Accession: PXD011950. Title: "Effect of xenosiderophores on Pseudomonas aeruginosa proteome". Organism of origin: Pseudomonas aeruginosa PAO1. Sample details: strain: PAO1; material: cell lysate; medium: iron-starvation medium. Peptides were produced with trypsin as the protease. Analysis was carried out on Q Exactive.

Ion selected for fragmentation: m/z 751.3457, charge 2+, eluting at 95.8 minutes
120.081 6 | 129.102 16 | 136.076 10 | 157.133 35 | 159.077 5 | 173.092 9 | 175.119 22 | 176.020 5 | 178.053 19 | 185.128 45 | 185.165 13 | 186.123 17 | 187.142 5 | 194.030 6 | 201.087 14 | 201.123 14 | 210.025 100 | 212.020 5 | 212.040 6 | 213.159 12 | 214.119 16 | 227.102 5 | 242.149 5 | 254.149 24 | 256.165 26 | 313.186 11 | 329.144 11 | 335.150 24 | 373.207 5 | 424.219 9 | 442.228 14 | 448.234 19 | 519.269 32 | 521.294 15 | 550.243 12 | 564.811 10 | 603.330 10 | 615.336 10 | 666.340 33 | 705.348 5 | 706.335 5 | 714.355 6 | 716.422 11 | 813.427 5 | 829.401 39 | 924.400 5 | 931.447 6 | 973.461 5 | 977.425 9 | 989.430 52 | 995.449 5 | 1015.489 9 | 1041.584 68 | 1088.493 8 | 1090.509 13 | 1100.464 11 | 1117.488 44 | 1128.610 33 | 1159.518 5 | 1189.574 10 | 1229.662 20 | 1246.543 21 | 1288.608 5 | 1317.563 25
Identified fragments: y1 +R (175.119), y2 +C[Carbamidomethyl] (335.150), y3 +I (448.234), y4 +A (519.269), y5 +F (666.340), y6 +Y (829.401), y7 +C[Carbamidomethyl] (989.430), y8 +Q (1117.488), y9 +E (1246.543), y10 +A (1317.563), b2 +AL (185.128), b3 +A (256.165), y8-17 (1100.464), a2 (157.133), int. AE-28 (173.092), int. AE (201.087), int. AEQ (329.144), int. LAEQ (442.228), imm. F (120.081), imm. Y (136.076)
Putative IDs:
* ALAEQC[Carbamidomethyl]YFAIC[Carbamidomethyl]R - 0.90
Mass error: -5.7 ppm
Bond coverage: 10 of 11
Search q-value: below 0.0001
Source protein: Biosynthetic arginine decarboxylase (speA, Q9HUX1)
Protein positions: 426-437
Order not fixed by the main ion series: A1-L2
Probable co-eluting peptide: VLEADC[Carbamidomethyl]VFYATGR (2+, m/z 750.86): b2 (213.159), y6 (714.355), y7 (813.427), y8 (973.461), y10 (1159.518)